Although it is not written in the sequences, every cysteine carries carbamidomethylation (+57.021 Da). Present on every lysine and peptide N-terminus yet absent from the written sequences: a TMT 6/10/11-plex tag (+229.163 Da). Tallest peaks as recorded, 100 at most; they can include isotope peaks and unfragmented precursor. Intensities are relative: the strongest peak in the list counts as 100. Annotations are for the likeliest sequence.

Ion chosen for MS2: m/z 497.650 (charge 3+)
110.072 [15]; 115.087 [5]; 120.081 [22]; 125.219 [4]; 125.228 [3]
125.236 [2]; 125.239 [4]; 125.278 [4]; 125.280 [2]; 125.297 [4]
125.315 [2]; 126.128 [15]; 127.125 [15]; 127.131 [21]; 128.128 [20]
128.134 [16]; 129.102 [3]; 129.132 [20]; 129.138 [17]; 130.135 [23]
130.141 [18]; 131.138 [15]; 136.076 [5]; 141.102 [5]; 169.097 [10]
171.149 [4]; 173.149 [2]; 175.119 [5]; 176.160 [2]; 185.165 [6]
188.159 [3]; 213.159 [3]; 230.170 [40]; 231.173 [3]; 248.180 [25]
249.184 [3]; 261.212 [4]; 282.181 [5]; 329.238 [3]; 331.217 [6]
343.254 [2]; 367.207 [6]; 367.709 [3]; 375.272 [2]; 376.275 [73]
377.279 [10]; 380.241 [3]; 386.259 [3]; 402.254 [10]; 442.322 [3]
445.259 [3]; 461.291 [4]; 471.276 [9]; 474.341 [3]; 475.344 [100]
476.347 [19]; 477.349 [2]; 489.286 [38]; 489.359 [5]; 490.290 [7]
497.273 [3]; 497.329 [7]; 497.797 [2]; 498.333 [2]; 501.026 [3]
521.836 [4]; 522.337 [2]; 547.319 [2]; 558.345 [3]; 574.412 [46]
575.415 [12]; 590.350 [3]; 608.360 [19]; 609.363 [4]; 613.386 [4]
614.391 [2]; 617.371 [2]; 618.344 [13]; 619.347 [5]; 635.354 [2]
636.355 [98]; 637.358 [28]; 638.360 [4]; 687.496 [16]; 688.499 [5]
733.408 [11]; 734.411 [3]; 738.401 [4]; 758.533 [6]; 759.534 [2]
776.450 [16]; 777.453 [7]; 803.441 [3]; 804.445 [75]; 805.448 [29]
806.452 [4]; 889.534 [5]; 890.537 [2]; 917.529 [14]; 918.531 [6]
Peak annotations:
120.081 → Imm-F
126.128 → reporter
127.125 → reporter
127.131 → reporter
128.128 → reporter
128.134 → reporter
129.132 → reporter
129.138 → reporter
130.135 → reporter
130.141 → reporter
131.138 → reporter
141.102 → PA-CO internal
169.097 → PA internal
185.165 → LV-CO internal
213.159 → LV internal
230.170 → tag ion
231.173 → tag ion 13C
282.181 → PAL internal
331.217 → b1+
376.275 → y1+
377.279 → y1+ 13C
402.254 → b2+
461.291 → a3+
471.276 → b3-H2O+
475.344 → y2+
476.347 → y2+ 13C
477.349 → y2+ 13C2
489.286 → b3+
490.290 → b3+ 13C
574.412 → y3+
575.415 → y3+ 13C
608.360 → a4+
609.363 → a4+ 13C
618.344 → b4-H2O+
619.347 → b4-H2O+ 13C
636.355 → b4+
637.358 → b4+ 13C
638.360 → b4+ 13C2
687.496 → y4+
688.499 → y4+ 13C
733.408 → b5+
734.411 → b5+ 13C
758.533 → y5+
759.534 → y5+ 13C
776.450 → a6+
777.453 → a6+ 13C
804.445 → b6+
805.448 → b6+ 13C
806.452 → b6+ 13C2
889.534 → a7+
890.537 → a7+ 13C
917.529 → b7+
918.531 → b7+ 13C
Leading candidate: TASFPALVVK [firm, 99%]
Molecular formula: C65[13C]8H121N13[15N]2O17
Calculated mass: 1489.9274 Da
Intensity explained: 84%
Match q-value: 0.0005
Order not fixed by the main ion series: none

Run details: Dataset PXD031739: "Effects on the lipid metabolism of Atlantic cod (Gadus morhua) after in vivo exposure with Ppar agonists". The sample comes from Gadus morhua. The sample: material: liver. The digestion used trypsin. The instrument in this experiment was Q Exactive; ions were fragmented by HCD.